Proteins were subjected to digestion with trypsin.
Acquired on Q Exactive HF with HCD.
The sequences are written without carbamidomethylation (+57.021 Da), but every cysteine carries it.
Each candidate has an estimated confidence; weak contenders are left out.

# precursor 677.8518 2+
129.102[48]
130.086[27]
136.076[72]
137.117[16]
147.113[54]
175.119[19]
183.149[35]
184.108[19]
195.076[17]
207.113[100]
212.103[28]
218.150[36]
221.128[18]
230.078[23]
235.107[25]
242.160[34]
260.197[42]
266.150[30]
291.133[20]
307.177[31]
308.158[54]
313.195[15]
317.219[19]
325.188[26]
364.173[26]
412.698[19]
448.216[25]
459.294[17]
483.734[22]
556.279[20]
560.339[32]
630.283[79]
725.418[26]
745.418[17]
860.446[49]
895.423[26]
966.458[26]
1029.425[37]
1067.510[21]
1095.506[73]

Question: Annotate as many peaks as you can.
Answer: 129.102 y1-H2O, 130.086 y1-NH3, 147.113 y1, 260.197 y2, 266.150 int. PPA, 364.173 b7 2+, 412.698 b8 2+, 448.216 b9 2+, 483.734 b10 2+, 630.283 b6, 725.418 y7, 895.423 b9, 966.458 b10, 1067.510 a11, 1095.506 b11

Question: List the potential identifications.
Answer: RAEGSEPPAAELK (0.99)

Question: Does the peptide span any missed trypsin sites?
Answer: 1 skipped, after R1.